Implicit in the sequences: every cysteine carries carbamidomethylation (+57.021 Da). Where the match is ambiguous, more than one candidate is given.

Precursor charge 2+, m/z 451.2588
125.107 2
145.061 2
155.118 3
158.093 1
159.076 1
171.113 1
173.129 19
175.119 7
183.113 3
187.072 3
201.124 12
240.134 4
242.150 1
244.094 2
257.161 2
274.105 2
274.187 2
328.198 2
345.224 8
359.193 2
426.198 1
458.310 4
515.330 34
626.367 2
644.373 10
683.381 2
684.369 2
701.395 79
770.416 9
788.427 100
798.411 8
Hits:
#1 LSGEGLAVR: almost certain, 99%
Molecular formula: C38H68N12O13 | Backbone bonds with an ion: 8 of 8 | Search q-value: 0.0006 | Precursor neutral mass: 900.503 Da
Ions assigned: 145.061 internal SG; 158.093 y1-NH3; 159.076 internal GE-CO; 171.113 internal GL; 173.129 a2; 175.119 y1; 183.113 b2-H2O; 187.072 internal GE; 201.124 b2; 240.134 b3-H2O; 242.150 internal GLA; 244.094 internal GEG; 257.161 y2-NH3; 274.105 internal SGE; 274.187 y2; 328.198 y3-NH3; 345.224 y3; 426.198 b5-H2O; 458.310 y4; 515.330 y5; 626.367 y6-H2O; 644.373 y6; 683.381 y7-H2O; 684.369 y7-NH3; 701.395 y7; 770.416 y8-H2O; 788.427 y8

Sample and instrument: The study's record names Spodoptera frugiperda and Trichoplusia ni. Digestion enzyme: trypsin. The software merged each recognised isotope cluster into one peak at charge 1.